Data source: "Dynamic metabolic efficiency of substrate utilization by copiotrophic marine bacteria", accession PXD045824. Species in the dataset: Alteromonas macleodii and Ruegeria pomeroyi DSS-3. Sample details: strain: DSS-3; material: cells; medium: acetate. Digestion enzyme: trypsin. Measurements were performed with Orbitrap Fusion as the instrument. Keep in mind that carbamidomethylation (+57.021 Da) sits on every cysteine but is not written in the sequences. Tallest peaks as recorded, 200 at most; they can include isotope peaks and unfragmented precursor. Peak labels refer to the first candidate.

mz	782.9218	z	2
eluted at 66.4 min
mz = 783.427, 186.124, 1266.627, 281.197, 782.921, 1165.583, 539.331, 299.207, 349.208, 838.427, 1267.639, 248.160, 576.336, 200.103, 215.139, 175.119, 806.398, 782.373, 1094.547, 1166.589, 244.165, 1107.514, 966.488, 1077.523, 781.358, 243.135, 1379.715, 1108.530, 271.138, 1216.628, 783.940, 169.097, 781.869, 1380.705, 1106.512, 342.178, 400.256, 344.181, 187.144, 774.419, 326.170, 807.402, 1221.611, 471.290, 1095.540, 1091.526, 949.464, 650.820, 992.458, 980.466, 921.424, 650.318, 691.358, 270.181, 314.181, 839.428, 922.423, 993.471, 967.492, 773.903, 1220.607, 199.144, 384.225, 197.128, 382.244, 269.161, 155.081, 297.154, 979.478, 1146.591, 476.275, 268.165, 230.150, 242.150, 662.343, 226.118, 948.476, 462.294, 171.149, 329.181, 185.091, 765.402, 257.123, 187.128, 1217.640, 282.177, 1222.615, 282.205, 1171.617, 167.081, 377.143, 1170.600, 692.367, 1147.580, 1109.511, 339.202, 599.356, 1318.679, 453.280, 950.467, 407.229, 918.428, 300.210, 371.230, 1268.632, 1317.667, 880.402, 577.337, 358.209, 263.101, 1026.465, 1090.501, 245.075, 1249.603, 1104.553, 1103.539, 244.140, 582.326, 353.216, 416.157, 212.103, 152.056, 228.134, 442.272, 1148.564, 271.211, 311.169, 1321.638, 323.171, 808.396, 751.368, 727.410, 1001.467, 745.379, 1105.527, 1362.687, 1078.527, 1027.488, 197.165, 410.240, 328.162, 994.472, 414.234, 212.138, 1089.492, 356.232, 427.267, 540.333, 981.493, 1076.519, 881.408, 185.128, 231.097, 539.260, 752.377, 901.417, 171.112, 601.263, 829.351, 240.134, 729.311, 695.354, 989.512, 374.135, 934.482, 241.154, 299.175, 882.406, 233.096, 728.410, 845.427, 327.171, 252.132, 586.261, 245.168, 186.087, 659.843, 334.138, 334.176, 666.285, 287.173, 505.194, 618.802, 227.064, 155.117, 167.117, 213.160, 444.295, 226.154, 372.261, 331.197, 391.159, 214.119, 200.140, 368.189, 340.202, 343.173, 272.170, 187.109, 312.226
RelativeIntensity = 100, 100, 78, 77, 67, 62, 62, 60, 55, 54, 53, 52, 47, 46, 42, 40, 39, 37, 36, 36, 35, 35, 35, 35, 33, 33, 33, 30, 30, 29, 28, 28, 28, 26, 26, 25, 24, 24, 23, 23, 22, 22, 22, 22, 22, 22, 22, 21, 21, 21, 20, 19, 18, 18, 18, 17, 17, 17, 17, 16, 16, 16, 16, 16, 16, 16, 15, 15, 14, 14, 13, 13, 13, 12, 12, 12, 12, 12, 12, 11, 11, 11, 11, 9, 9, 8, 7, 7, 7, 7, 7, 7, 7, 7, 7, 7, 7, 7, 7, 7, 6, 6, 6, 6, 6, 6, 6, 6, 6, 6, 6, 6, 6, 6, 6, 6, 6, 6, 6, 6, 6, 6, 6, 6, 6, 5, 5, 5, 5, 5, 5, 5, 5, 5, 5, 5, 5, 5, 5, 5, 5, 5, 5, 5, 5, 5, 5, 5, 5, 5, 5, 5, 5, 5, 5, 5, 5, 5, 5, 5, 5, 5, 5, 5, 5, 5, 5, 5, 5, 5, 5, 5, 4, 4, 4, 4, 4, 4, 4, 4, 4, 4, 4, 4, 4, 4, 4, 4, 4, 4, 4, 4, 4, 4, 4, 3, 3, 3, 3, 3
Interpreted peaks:
248.160,y2 +TK
349.208,y3 +T
462.294,y4 +L
576.336,y5 +N
691.358,y6 +D
838.427,y7 +F
966.488,y8 +Q
1094.547,y9 +Q
1165.583,y10 +A
1266.627,y11 +T
1379.715,y12 +L
186.124,b2 +GK
299.207,b3 +L
400.256,b4 +T
471.290,b5 +A
599.356,b6 +Q
727.410,b7 +Q
989.512,b9 +FD
1103.539,b10 +N
1216.628,b11 +L
1317.667,b12 +T
230.150,y2-H2O
331.197,y3-H2O
948.476,y8-H2O
949.464,y8-NH3
1076.519,y9-H2O
1077.523,y9-NH3
539.260,y9-NH3++
1147.580,y10-H2O
1148.564,y10-NH3
1249.603,y11-NH3
1362.687,y12-NH3
169.097,b2-NH3
281.197,b3-H2O
282.177,b3-NH3
382.244,b4-H2O
453.280,b5-H2O
582.326,b6-NH3
650.820,b12-NH3++
271.211,a3
372.261,a4
773.903,precursor-H2O++
774.419,precursor-NH3++
782.921,precursor++
187.144,internal LT-CO
197.128,internal LT-H2O
200.103,internal AQ
200.140,internal NL-CO
215.139,internal LT
228.134,internal NL
257.123,internal QQ
263.101,internal FD
311.169,internal NLT-H2O
328.162,internal AQQ
329.181,internal NLT
377.143,internal FDN
391.159,internal QFD
414.234,internal LTAQ
187.128,b2 iso1
300.210,b3 iso1
577.337,y5 iso1
692.367,y6 iso1
728.410,b7 iso1
783.427,precursor++ iso1
839.428,y7 iso1
950.467,y8-NH3 iso1
967.492,y8 iso1
1078.527,y9-NH3 iso1
1166.589,y10 iso1
1217.640,b11 iso1
1267.639,y11 iso1
1268.632,y11 iso2
1318.679,b12 iso1
Peptide call: GKLTAQQFDNLTTK (prob. 99%)
Modifications: none | Elemental formula: C68H113N19O23 | Calculated mass: 1563.8257 Da | Error: +2.2 ppm | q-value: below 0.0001 | Source protein: Enoyl-CoA hydratase/isomerase/3-hydroxyacyl-CoA dehydrogenase (SPO0772, Q5LVD0) | Location: 343-356 | Precursor neutral mass: 1563.829 Da
Another precursor seems to contribute: IETLNADGSGSLTER, charge 2, m/z 781.88; its peaks: y1 175.119, b2 243.135, b3 344.181, y6 662.343, y8 806.398, y9 921.424, y10 992.458, y11 1106.512